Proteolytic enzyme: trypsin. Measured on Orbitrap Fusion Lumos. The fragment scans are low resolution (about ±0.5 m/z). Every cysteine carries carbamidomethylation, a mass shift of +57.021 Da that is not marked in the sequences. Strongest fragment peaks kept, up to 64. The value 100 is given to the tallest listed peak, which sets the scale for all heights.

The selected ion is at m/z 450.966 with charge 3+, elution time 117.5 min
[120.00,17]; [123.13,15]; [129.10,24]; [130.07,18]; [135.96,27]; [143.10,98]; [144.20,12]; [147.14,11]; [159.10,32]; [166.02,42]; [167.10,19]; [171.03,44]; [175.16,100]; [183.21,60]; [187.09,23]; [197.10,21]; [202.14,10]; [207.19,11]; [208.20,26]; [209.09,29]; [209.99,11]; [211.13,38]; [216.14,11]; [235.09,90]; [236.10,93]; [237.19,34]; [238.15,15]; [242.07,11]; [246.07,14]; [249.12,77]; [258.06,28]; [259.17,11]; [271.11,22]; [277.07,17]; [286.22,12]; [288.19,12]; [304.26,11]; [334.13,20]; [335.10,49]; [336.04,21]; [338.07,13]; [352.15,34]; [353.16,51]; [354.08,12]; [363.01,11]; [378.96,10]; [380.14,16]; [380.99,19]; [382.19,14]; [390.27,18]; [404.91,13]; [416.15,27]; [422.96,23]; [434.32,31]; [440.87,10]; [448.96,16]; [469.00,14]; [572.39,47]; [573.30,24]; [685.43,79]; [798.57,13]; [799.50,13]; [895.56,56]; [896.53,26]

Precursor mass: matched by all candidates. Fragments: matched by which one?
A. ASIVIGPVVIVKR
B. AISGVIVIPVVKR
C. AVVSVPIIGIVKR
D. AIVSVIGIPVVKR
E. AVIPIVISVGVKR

C: AVVSVPIIGIVKR.

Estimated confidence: 99%
Fragment ions: 175.16 (y1), 143.10 (a2), 685.43 (y6), 895.56 (y8), 572.39 (y5), 171.03 (b2), 896.53 (y8 isotope), 390.27 (b8^2), 277.07 (b6^2), 798.57 (y7), 242.07 (a3)